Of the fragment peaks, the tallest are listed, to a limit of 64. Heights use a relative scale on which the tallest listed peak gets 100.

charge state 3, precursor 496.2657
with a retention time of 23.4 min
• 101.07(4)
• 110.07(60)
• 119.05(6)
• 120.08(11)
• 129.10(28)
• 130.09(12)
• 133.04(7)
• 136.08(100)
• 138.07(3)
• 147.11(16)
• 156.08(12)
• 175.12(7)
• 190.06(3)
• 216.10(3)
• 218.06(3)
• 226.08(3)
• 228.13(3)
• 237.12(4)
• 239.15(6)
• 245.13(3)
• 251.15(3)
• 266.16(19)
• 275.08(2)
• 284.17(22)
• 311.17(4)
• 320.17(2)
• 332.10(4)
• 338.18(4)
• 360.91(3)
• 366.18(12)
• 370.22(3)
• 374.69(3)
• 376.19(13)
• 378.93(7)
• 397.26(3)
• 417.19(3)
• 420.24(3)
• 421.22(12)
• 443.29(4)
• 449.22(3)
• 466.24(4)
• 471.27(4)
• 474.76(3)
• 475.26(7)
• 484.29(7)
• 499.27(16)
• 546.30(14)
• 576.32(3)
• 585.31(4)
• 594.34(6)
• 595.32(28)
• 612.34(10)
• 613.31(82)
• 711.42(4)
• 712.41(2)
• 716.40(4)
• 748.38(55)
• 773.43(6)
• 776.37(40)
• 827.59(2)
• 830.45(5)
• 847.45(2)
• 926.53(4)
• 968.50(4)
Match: VRNENYVQSLHK
Posterior probability: 99%
Also possible: none
Modifications: none | Theoretical neutral mass: 1485.7688 Da | Source protein: Trk system potassium uptake protein TrkA (trkA, A0A0B7GYY9) | Observed mass: 1485.775 Da | Stretches of unproven order: V1-N3
Peak annotations:
101.07 → Q immonium
110.07 → H immonium
129.10 → y(1)-H2O+
130.09 → y(1)-NH3+
136.08 → Y immonium
147.11 → y(1)+
216.10 → internal QS
228.13 → internal VQ
239.15 → b(2)-NH3+
251.15 → internal LH
266.16 → y(2)-H2O+
284.17 → y(2)+
320.17 → internal SLH-H2O
338.18 → internal SLH
370.22 → b(3)+
397.26 → y(3)+
466.24 → internal QSLH
471.27 → a(4)+
484.29 → y(4)+
499.27 → b(4)+
585.31 → a(5)+
594.34 → y(5)-H2O+
595.32 → y(5)-NH3+
612.34 → y(5)+
613.31 → b(5)+
711.42 → y(6)+
748.38 → a(6)+
776.37 → b(6)+

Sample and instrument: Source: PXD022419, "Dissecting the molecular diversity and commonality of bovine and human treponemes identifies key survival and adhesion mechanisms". The sample: material: cell pellet. The proteins underwent trypsin digestion. The experiment used Q Exactive as its mass spectrometer.